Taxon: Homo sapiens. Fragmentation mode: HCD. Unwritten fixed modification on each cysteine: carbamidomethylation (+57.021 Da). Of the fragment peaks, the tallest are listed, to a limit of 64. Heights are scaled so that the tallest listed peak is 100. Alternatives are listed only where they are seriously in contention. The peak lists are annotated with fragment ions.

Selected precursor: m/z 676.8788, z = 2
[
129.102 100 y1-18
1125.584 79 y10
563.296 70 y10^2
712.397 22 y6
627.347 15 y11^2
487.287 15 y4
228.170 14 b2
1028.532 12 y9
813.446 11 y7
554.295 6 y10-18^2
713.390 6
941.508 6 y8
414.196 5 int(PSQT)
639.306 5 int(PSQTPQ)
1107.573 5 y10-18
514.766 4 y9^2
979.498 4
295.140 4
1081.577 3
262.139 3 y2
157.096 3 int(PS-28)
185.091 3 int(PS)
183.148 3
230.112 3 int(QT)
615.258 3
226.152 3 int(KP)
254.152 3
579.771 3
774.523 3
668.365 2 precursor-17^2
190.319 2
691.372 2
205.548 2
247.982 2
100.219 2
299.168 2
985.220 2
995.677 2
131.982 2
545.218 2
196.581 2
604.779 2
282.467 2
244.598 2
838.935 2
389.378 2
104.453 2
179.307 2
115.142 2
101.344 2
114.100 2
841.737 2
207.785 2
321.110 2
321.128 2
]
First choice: VKPSQTPQPKDK
Confidence: 99%
PTMs: none | Molecular formula: C59H101N17O19 | Monoisotopic mass: 1351.7460 Da | Precursor mass error: -2.2 ppm | Intensity explained: 82% | Bonds covered: 8 of 11 | Residues whose order the peaks leave open: P7-Q8, P9-K10, D11-K12